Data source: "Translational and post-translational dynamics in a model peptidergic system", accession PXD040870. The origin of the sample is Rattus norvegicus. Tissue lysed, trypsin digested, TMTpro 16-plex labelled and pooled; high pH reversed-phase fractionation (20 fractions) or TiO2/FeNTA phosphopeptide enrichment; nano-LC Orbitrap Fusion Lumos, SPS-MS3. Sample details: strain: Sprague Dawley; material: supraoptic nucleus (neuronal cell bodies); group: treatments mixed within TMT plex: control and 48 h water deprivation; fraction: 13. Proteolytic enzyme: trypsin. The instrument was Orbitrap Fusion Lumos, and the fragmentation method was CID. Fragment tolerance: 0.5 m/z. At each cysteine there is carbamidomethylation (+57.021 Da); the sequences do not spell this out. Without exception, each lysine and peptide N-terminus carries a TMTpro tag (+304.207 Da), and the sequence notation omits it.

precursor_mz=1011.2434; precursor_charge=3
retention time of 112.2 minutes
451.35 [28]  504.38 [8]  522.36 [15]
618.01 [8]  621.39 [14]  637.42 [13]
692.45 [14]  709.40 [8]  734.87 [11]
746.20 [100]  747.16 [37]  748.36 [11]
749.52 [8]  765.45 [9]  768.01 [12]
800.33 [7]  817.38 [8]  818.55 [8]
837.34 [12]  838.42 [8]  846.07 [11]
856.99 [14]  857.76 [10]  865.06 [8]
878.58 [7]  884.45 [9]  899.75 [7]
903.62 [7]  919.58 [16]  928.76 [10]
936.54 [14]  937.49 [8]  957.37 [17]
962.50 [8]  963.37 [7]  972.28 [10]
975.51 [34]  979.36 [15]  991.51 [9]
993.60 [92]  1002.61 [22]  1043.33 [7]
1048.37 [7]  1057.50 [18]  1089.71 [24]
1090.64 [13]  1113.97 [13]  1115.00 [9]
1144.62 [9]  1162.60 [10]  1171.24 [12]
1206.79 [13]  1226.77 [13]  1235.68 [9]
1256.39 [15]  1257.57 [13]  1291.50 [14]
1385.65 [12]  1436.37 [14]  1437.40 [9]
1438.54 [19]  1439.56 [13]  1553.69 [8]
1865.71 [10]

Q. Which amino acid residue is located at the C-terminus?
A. Lysine (K).

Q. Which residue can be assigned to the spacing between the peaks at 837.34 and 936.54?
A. The interval measures 99.20 and matches valine (V), residue mass 99.07.

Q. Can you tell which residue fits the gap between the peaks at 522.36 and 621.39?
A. A gap of 99.03 fits valine (V), residue mass 99.07.

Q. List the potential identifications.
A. SSMVQVANITQAGLTHGINLAVAK - secure, 99%

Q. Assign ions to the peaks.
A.
m/z 451.35: y1
m/z 522.36: y2
m/z 618.01: b9 2+
m/z 621.39: y3
m/z 692.45: y4
m/z 709.40: b4
m/z 768.01: b12 2+
m/z 837.34: b5
m/z 838.42: b5 isotope
m/z 899.75: y15 2+
m/z 903.62: b15 2+
m/z 919.58: y6
m/z 936.54: b6
m/z 937.49: b6 isotope
m/z 972.28: b16 2+
m/z 991.51: b17-H2O 2+
m/z 1057.50: b18 2+
m/z 1089.71: y8
m/z 1090.64: y8 isotope
m/z 1113.97: b19 2+
m/z 1162.60: y20 2+ or b20-NH3 2+
m/z 1226.77: y9
m/z 1291.50: b23 2+

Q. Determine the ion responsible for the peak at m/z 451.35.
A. The signal at m/z 451.35 corresponds to y1, namely the last residue (K), charge 1+.

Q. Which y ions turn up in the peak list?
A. y1, y2, y3, y4, y6, y8, y9 and y15.

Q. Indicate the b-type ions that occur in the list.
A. b4, b5, b6, b9, b12, b15, b16, b18, b19 and b23.

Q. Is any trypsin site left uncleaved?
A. Missed sites: 0.